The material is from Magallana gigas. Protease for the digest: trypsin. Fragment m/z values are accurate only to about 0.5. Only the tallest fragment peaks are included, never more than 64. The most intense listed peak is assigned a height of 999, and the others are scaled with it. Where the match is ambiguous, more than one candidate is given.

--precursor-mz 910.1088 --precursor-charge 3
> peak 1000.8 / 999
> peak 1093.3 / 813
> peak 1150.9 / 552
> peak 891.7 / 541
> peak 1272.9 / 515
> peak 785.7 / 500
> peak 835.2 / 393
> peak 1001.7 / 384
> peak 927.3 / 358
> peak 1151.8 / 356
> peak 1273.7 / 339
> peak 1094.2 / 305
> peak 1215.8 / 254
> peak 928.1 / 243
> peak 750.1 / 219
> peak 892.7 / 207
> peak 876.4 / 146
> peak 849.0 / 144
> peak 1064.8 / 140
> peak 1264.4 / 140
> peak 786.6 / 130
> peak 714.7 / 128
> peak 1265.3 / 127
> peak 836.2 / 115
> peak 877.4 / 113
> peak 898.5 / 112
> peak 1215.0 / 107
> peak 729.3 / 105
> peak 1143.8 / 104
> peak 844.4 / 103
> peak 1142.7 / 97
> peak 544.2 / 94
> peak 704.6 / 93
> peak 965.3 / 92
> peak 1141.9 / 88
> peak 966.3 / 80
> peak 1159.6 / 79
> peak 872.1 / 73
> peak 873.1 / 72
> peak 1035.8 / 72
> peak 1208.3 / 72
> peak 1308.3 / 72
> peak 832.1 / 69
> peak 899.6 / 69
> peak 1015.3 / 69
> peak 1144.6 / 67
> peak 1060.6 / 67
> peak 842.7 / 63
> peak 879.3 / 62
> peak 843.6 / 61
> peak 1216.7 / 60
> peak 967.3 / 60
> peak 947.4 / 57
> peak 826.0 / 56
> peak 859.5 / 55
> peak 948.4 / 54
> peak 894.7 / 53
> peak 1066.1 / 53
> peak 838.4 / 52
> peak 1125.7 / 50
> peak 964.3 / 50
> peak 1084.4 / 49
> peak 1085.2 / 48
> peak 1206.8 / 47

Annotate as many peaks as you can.
b5 = 544.2; y14++ = 714.7; b7 = 729.3; y15++ = 750.1; y16++ = 785.7; y17++ = 835.2; y25+++ = 849.0; b8 = 876.4; y18++ = 891.7; y8 = 898.5; y8 isotope = 899.6; y19++ = 927.3; b9 = 947.4; y20++ = 1000.8; b10 = 1060.6; y21++ = 1064.8; y22++ = 1093.3; y11 = 1125.7; y23++ = 1150.9; b11 = 1159.6; y24++ = 1215.0; y25++ = 1272.9; y26++ = 1308.3

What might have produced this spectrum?
1. LADEDGQFALVAAC(cam)AAGGIGHGMIVER (99%)

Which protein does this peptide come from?
acetyl-CoA C-acyltransferase (A0A8W8KQB7), residues 438 to 464 (other genes whose proteins hold it: 2).

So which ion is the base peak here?
The ion y20++ gives the peak at m/z 1000.8; it corresponds to the last 20 residues (FALVAACAAGGIGHGMIVER), charge 2+.

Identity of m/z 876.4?
m/z 876.4: b8, the first 8 residues (LADEDGQF), charge 1+.